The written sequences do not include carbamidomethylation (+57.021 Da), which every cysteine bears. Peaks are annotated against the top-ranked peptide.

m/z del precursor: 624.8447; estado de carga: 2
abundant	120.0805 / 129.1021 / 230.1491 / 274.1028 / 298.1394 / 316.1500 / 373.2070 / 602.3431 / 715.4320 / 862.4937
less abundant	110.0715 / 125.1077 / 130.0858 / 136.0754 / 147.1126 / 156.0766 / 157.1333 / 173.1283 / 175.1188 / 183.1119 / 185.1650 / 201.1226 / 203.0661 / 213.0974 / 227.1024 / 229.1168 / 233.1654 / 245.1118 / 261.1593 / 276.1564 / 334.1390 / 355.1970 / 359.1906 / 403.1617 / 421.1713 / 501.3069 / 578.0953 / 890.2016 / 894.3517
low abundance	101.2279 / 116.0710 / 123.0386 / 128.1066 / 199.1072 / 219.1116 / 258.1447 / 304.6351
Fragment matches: 147.1126: y1 +K | 276.1564: y2 +E | 373.2070: y3 +P | 501.3069: y4 +K | 602.3431: y5 +T | 715.4320: y6 +I | 862.4937: y7 +F | 201.1226: b2 +LS | 316.1500: b3 +D | 129.1021: y1-H2O | 130.0858: y1-NH3 | 258.1447: y2-H2O | 355.1970: y3-H2O | 183.1119: b2-H2O | 298.1394: b3-H2O | 173.1283: a2 | 199.1072: int PE-CO | 203.0661: int SD | 219.1116: int AF | 227.1024: int PE | 230.1491: int TK | 233.1654: int FI-CO | 261.1593: int FI | 274.1028: int SDA | 334.1390: int DAF | 421.1713: int SDAF | 120.0805: imm. F
Best candidate: LSDAFITKPEK
Certainty: 99%
Modifications: none | Error: -1.0 ppm | Share of listed intensity explained: 81% | Cleavages seen: 9 of 10 | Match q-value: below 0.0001 | From protein: Transposase (putative) YhgA-like domain-containing protein (HMPREF9195_00095, A0AA87NSU3) | Location: 136-146 | Measured neutral mass: 1247.675 Da | Order taken from the database: L1-S2

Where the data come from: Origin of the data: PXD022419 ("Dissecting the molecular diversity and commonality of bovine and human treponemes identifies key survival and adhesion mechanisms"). Sample conditions: material: cell pellet. Proteolytic enzyme: trypsin. Acquisition instrument: Q Exactive.